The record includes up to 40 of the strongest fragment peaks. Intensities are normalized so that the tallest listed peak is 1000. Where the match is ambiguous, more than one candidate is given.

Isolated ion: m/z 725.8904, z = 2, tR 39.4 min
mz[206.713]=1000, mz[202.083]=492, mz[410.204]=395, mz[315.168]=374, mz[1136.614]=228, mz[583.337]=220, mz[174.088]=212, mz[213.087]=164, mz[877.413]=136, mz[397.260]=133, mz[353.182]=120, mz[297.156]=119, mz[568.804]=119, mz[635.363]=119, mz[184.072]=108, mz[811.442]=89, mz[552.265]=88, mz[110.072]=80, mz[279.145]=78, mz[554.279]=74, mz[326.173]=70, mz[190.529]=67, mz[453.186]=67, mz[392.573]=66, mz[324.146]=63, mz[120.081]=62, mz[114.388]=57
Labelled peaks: [(397.260, "y3 +HIK"), (583.337, "y4 +W"), (811.442, "y6 +VE"), (1136.614, "y9 +PDI"), (202.083, "b2 +NS"), (315.168, "b3 +I"), (184.072, "b2-H2O"), (297.156, "b3-H2O"), (174.088, "a2"), (213.087, "PD internal"), (324.146, "WH internal"), (326.173, "IPD internal"), (110.072, "imm. H")]
Best hit: NSIPDIVEWHIK
Assignment confidence: 90%
Precursor mass error: +3.2 ppm
Cleavages seen: 5 of 11
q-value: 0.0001
Protein's organism: Pyrococcus furiosus
Measured neutral mass: 1449.766 Da
Order not shown by the fragments: N1-S2, P4-I6, V7-E8, H10-K12

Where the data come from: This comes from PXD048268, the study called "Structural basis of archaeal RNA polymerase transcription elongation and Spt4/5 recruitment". Sample origin: Pyrococcus furiosus. Sample conditions: material: His-tag affinity eluate from cell lysate; genotype: His-tagged rpoD (RNA polymerase subunit D); treatment: pulldown bait: His-tagged RNA polymerase; time: 12 hours growth; medium: half-strength SME with yeast extract, peptone, pyruvate; setting: 95 °C, anaerobic. Protein digestion was performed with trypsin. Note that the instrument was Q Exactive HF.